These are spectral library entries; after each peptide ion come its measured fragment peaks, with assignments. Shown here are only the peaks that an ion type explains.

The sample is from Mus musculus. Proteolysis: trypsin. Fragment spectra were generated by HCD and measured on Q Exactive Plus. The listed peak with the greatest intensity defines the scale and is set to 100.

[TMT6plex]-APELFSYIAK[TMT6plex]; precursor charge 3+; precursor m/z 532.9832
	102.06 <3> (immonium E)
	120.08 <86> (immonium F)
	136.08 <100> (immonium Y)
	217.10 <11> (int. FS-H2O)
	223.11 <13> (int. SY-CO)
	227.10 <5> (int. PE)
	230.17 <56> (whole tag)
	235.11 <2> (int. FS)
	251.10 <4> (int. SY)
	273.21 <8> (a_1)
	301.21 <32> (b_1)
	340.19 <3> (int. PEL)
	359.25 <2> (y_1-NH3)
	376.27 <78> (y_1)
	398.26 <2> (b_2)
	447.31 <97> (y_2)
	499.31 <7> (a_3)
	527.30 <53> (b_3)
	542.38 <4> (y_3-H2O)
	560.40 <31> (y_3)
	612.39 <10> (a_4)
	622.37 <3> (b_4-H2O)
	640.38 <51> (b_4)
	723.46 <7> (y_4)
	759.46 <4> (a_5)
	787.45 <11> (b_5)
	810.49 <5> (y_5)
	846.49 <3> (a_6)
	856.47 <28> (b_6-H2O)
	874.48 <14> (b_6)
	1009.55 <3> (a_7)
	1019.54 <2> (b_7-H2O)
	1037.55 <3> (b_7)
Conf.: 99%